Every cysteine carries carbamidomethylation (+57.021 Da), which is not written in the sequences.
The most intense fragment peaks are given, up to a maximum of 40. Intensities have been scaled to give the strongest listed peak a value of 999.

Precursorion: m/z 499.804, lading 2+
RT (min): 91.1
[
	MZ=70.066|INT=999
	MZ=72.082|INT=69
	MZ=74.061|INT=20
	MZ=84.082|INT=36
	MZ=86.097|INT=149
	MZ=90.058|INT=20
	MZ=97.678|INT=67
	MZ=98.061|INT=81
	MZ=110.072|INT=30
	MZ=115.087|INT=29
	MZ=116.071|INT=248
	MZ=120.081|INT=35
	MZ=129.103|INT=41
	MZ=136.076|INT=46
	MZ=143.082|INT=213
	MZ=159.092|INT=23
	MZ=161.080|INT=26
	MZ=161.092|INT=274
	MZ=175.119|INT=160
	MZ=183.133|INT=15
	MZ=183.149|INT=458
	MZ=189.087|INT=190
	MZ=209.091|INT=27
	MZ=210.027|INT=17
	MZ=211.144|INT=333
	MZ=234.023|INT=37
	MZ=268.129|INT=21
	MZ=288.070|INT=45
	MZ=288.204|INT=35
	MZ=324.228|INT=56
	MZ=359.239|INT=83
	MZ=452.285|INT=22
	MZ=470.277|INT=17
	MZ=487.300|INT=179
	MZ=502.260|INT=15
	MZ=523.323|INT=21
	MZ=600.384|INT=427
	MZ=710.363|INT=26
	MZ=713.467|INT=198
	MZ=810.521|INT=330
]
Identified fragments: 70.066 = immonium P | 183.149 = internal PL-CO | 600.384 = y5 | 211.144 = internal PL | 810.521 = y7 | 161.092 = a2 | 713.467 = y6 | 189.087 = b2 | 487.300 = y4 | 175.119 = y1 | 86.097 = immonium L/I | 359.239 = y3 | 324.228 = internal PLL | 288.204 = y2 | 452.285 = internal PLLQ | 268.129 = b3-H2O | 523.323 = internal PLLQA | 74.061 = immonium T | 470.277 = y4-NH3
First choice: STPLLQALR, 0.99
Mods: none; Matched intensity: 78%; Cleavages seen: 7 of 8; Protein's organism: Leishmania tarentolae; Measured neutral mass: 997.593 Da; Order taken from the database: S1-T2

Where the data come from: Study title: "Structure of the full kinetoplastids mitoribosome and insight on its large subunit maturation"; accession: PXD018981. Organisms in this study: Leishmania tarentolae and Trypanosoma cruzi cruzi. Cryo-EM study of mitoribosomes purified from the kinetoplastid parasites Leishmania tarentolae and Trypanosoma cruzi. Proteomics of the purified mitoribosome samples identifies their protein composition. The two species are analysed separately, without a treatment comparison. Digestion: trypsin. Mass spectrometer: Q Exactive. Fragmentation method: HCD.